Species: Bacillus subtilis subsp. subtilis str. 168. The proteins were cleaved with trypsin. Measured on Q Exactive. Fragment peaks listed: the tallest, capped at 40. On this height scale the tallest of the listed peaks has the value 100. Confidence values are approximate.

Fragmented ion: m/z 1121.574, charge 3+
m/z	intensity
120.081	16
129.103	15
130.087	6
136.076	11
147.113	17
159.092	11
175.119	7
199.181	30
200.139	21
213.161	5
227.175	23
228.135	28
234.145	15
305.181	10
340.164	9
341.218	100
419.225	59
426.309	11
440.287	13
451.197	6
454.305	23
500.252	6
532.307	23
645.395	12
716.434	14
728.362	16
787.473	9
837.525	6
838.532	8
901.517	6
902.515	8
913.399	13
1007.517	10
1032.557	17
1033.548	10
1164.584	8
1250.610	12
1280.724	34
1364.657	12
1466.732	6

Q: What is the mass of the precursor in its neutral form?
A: The expression (m/z − 1.00728) × 3 evaluates to 3361.700 Da.

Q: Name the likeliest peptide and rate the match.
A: IINIVGNLWKEPGANMFTNSMMNAALINASK
Match probability: 99%
Could also be: nothing close

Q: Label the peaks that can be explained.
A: 120.081 imm F, 129.103 y1-18, 130.087 y1-17, 147.113 y1, 159.092 imm W, 199.181 a2, 200.139 internal-IN-28, 213.161 internal-IV, 227.175 b2, 228.135 internal-IN, 234.145 y2, 305.181 y3, 340.164 internal-PGAN, 341.218 b3, 419.225 y4, 426.309 a4, 440.287 internal-INIV, 454.305 b4, 532.307 y5, 645.395 y6, 716.434 y7, 787.473 y8, 837.525 b8, 901.517 y9, 1032.557 y10, 1250.610 y12, 1280.724 b11, 1364.657 y13

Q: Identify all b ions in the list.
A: b2, b3, b4, b8 and b11.

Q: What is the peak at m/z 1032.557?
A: The ion y10 gives the peak at m/z 1032.557; it corresponds to the last 10 residues (MNAALINASK), charge 1+.

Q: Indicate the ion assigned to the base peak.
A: Assignment for m/z 341.218: b3, i.e. the first 3 residues (IIN), charge 1+.

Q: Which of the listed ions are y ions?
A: y1, y2, y3, y4, y5, y6, y7, y8, y9, y10, y12 and y13.